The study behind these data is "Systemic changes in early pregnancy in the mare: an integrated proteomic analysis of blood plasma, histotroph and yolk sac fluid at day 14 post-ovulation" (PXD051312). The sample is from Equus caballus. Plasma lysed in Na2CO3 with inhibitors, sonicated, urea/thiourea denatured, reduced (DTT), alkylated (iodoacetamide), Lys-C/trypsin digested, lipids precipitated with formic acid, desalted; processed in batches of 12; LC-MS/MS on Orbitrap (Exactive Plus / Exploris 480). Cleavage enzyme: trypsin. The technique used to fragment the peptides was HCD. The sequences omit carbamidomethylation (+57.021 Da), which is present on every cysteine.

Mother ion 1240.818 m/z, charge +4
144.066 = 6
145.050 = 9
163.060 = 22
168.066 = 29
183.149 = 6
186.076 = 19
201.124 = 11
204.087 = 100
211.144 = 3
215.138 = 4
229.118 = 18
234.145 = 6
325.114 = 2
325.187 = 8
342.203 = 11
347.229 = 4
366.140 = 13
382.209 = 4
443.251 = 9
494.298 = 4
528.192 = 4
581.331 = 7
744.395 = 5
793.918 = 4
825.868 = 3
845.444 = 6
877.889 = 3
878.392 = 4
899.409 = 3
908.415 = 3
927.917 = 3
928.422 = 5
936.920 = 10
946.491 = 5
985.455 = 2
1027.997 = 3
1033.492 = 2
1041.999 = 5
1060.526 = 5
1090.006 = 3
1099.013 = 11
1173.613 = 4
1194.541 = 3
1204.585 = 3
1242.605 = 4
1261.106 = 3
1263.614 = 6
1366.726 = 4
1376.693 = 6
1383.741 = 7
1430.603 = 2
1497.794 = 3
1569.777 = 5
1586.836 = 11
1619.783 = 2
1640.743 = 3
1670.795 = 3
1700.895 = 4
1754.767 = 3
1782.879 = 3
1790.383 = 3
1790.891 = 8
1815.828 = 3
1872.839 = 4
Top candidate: not identified